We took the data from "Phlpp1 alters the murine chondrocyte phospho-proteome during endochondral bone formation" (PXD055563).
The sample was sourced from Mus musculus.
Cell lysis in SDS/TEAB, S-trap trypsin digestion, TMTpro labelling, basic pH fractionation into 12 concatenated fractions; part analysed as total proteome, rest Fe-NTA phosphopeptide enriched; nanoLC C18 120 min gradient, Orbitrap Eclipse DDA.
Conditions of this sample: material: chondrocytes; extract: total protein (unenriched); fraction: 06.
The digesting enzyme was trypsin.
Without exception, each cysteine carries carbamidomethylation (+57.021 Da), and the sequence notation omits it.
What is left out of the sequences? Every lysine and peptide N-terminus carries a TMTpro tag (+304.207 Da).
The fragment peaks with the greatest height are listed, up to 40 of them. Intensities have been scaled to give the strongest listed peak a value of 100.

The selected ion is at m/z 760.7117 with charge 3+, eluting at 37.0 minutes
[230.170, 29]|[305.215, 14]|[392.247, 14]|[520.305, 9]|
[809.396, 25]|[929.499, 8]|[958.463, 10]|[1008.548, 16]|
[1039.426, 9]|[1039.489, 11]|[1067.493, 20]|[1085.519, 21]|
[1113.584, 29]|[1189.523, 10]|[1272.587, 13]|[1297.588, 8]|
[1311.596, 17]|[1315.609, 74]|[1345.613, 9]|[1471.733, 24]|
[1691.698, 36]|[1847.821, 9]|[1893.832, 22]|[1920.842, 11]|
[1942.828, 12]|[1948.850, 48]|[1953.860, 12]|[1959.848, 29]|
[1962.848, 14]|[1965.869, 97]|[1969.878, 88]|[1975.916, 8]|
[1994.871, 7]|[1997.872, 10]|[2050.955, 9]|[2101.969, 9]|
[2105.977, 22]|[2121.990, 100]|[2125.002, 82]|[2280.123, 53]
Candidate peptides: no confident match
Observed mass: 2279.113 Da